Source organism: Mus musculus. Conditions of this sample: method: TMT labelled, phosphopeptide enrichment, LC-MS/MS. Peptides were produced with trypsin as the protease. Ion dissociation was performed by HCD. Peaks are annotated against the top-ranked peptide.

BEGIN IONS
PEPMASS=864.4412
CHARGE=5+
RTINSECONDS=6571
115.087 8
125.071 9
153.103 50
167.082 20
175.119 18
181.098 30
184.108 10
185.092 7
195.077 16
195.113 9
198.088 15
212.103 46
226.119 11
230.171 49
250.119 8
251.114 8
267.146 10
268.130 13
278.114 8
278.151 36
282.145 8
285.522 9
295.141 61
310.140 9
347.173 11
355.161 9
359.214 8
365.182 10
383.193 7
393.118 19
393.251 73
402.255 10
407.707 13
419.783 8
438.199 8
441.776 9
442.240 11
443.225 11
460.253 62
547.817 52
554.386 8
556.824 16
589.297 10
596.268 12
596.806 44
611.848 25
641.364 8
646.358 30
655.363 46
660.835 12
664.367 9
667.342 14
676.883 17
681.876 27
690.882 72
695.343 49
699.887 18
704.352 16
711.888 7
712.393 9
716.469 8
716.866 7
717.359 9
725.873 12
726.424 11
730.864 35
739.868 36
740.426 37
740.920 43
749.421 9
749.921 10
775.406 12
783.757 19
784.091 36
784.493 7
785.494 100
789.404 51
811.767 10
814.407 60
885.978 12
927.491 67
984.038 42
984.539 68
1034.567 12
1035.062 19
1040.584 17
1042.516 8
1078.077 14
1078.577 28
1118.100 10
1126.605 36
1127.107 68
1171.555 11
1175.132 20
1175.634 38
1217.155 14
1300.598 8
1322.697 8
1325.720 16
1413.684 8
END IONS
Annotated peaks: 167.082 = internal PS-H2O, 175.119 = y1, 184.108 = internal PN-CO, 185.092 = internal PS, 195.113 = internal PP, 212.103 = internal PN, 226.119 = internal PQ, 230.171 = whole tag, 282.145 = internal PPS, 310.140 = internal PPD, 355.161 = internal PQE, 359.214 = b1, 383.193 = internal PPST, 393.118 = internal PNT[Phospho], 393.251 = b3-H3PO4^2, 407.707 = y7^2, 438.199 = internal PPDQ, 441.776 = b4-H3PO4^2, 442.240 = b3^2, 443.225 = y4-NH3, 460.253 = y4, 547.817 = b6-H3PO4^2, 554.386 = internal PVK[TMT6plex], 589.297 = y5, 596.268 = internal PPDQSA, 596.806 = b6^2, 611.848 = b7-H3PO4^2, 655.363 = b8-H3PO4^2, 660.835 = b7^2, 690.882 = b9-H3PO4^2, 695.343 = b8-H2O^2, 704.352 = b8^2, 716.469 = b2, 717.359 = y6, 730.864 = b9-H2O^2, 739.868 = b9^2, 783.757 = y19^3, 784.091 = y19^3 isotope, 785.494 = b3-H3PO4, 789.404 = b10^2, 814.407 = y7, 885.978 = y13^2, 927.491 = y8, 984.038 = y15^2, 984.539 = y15^2 isotope, 1034.567 = y16^2, 1035.062 = y16^2 isotope, 1042.516 = y9, 1078.077 = y17^2, 1078.577 = y17^2 isotope, 1118.100 = y18-NH3^2, 1126.605 = y18^2, 1127.107 = y18^2 isotope, 1171.555 = y10, 1175.132 = y19^2, 1175.634 = y19^2 isotope, 1300.598 = y11, 1413.684 = y12
Best candidate: [TMT6plex]-EK[TMT6plex]S[Phospho]PPDQSAVPNT[Phospho]PPSTPVK[TMT6plex]LEEDLPQEPTSR
Conf.: 0.99
Other contenders: none
PTMs: a TMT 6/10/11-plex tag on the N-terminus, a TMT 6/10/11-plex tag on K2, phosphorylation on S3, phosphorylation on T13 and a TMT 6/10/11-plex tag on K20
Calculated mass: 4317.1427 Da
Mass error: +6.2 ppm
Bonds covered: 24 of 31
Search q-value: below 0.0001
Source protein: Alpha-adducin (Add1, Q9QYC0)
Species: Mus musculus
Observed mass: 4317.170 Da